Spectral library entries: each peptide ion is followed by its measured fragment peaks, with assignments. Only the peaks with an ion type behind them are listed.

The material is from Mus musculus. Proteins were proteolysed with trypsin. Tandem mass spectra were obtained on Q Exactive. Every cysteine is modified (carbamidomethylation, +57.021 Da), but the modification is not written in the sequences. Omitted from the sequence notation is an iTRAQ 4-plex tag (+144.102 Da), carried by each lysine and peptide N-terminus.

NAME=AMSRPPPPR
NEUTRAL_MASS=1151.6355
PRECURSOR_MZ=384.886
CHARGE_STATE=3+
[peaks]
m/z = 104.053, i = 138, id = imm(M); m/z = 112.087, i = 101, id = imm(R-NH3); m/z = 145.108, i = 537, id = intact tag; m/z = 158.093, i = 234, id = y1-NH3; m/z = 175.119, i = 1000, id = y1
m/z = 255.145, i = 90, id = y2-NH3; m/z = 344.190, i = 133, id = b5++; m/z = 369.225, i = 112, id = y3; m/z = 466.278, i = 162, id = y4; m/z = 563.331, i = 138, id = y5
m/z = 863.474, i = 325, id = b7-H2O
//
Estimated probability: 98%